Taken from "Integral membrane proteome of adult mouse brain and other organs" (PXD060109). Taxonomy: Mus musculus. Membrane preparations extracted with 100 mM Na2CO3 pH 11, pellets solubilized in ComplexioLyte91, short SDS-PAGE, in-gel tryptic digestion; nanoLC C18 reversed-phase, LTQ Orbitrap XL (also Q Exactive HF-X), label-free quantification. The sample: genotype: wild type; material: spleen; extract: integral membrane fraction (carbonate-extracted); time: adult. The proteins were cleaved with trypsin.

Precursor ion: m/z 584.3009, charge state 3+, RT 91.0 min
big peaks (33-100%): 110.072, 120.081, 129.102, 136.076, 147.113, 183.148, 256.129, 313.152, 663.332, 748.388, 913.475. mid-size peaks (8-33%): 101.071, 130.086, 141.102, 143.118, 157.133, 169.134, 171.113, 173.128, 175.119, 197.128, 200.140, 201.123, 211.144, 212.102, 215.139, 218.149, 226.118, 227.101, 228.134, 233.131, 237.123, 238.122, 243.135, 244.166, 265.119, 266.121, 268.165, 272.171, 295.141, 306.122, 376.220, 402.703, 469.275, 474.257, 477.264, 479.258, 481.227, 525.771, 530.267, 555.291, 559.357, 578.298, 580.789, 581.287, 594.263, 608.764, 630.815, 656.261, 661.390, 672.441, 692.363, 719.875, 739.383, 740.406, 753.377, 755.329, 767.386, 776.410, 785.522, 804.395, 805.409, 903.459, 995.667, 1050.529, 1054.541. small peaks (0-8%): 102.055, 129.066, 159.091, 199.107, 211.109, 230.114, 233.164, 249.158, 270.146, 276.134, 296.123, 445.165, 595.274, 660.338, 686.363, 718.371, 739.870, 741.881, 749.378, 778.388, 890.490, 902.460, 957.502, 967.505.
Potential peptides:
1. [Formyl]-NLGLFQHHDAITGTAK (more likely than not)
Marked peaks:
mz,ion
147.11,y1
218.15,y2
376.22,y4
477.26,y5
661.39,y7
776.41,y8
913.48,y9
1050.53,y10
525.77,y10++
663.33,y12++
719.88,y13++
748.39,y14++
256.13,b2
313.15,b3
767.39,b14++
129.10,y1-H2O
130.09,y1-NH3
200.14,y2-H2O
201.12,y2-NH3
580.79,y11-H2O++
581.29,y11-NH3++
739.38,y14-H2O++
739.87,y14-NH3++
238.12,b2-H2O
295.14,b3-H2O
296.12,b3-NH3
555.29,b5-H2O
228.13,a2
578.30,precursor-H2O+++
143.12,int LG-CO
171.11,int LG
197.13,int IT-H2O
212.10,int GTA-H2O
215.14,int IT
230.11,int GTA
276.13,int FQ
101.07,Imm-Q
110.07,Imm-H
120.08,Imm-F